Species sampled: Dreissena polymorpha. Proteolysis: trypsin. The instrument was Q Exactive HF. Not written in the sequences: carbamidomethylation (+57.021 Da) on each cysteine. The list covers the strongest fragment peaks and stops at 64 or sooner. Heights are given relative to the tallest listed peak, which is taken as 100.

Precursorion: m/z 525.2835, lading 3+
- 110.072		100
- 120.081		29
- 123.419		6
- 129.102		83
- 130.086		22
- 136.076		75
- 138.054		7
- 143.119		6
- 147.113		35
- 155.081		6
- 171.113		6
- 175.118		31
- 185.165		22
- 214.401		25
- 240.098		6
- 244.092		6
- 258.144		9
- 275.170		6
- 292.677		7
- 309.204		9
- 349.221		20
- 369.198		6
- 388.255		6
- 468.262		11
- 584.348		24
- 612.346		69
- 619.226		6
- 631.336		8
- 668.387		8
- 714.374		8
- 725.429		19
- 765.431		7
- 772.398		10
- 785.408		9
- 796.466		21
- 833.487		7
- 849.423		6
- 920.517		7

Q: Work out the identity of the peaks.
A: y1 +K (147.113), y2 +Q (275.170), y3 +L (388.255), y5 +EN (631.336), y7 +AM(ox) (849.423), b5 (612.346), b6 +L (725.429), b7 +A (796.466), b12^2+ (714.374), y1-18 (129.102), y1-17 (130.086), y2-17 (258.144), a2 (185.165), a5 (584.348)

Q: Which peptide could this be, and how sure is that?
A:
* VIRNELAM(ox)ENLQK | high, 99%

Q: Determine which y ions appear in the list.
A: y1, y2, y3, y5 and y7.